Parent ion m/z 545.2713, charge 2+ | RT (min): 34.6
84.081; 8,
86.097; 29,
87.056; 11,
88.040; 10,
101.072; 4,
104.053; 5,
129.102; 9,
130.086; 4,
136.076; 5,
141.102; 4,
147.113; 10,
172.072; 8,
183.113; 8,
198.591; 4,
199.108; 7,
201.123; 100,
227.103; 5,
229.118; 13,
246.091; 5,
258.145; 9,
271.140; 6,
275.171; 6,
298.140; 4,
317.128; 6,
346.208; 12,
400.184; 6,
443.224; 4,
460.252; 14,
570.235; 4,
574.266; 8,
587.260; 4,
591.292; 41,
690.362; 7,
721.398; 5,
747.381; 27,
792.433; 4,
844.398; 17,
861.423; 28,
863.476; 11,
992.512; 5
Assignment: DLNGVMNAQK - almost certain, 99%
Molecular formula: C44H76N14O16S; Calculated monoisotopic mass: 1088.5284 Da; Mass error: -0.4 ppm; Intensity explained: 85%; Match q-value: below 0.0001; Protein: Spectrin alpha chain (A0A5K4F8H0); Position in protein: 711-720
Identified fragments:
- a2, 201.123
- y5, 591.292
- L/I immonium, 86.097
- y8, 861.423
- y7, 747.381
- y8-NH3, 844.398
- y4, 460.252
- b2, 229.118
- y3, 346.208
- N immonium, 87.056
- a1, 88.040
- y1, 147.113
- y1-H2O, 129.102
- y2-NH3, 258.145
- internal-NG, 172.072
- K-NH3 immonium, 84.081
- y5-NH3, 574.266
- y6, 690.362
- internal-NGV, 271.140
- y2, 275.171
- b4, 400.184
- internal-MNA, 317.128
- M immonium, 104.053
- internal-MN, 246.091
- y1-NH3, 130.086
- Q immonium, 101.072
- y4-NH3, 443.224

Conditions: The sample was prepared from Schistosoma mansoni. Protease for the digest: trypsin.